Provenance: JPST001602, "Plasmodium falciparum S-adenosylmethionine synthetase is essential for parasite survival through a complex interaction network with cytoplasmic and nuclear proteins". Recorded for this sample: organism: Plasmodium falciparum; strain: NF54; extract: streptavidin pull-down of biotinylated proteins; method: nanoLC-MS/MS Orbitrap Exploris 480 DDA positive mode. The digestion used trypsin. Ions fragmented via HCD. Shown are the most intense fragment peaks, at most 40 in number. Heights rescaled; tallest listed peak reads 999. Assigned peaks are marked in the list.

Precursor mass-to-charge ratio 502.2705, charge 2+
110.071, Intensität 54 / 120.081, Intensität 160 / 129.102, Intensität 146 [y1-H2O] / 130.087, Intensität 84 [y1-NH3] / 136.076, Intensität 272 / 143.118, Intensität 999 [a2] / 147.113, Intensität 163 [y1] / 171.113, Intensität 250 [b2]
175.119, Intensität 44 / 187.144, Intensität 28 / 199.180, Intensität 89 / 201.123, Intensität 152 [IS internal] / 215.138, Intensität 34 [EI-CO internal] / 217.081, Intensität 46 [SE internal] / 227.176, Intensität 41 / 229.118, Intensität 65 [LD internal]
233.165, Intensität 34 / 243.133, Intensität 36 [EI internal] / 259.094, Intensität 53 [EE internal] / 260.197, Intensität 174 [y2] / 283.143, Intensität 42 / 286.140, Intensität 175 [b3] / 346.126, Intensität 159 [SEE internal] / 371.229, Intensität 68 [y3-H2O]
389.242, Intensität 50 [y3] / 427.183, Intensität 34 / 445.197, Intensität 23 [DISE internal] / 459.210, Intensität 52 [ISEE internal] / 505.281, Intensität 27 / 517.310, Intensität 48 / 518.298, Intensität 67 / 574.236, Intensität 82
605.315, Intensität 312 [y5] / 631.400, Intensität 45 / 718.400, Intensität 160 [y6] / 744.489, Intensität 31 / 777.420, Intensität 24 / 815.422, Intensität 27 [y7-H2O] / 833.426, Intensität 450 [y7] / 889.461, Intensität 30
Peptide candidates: {"GLDISEEIK": "99%"}
Modifications: none
Molecular formula: C43H74N10O17
Precursor error: +3.1 ppm
Matched intensity: 76%
Backbone bonds with an ion: 6 of 8
Neutral mass: 1002.526 Da
Residues whose order the peaks leave open: G1-L2, S5-E6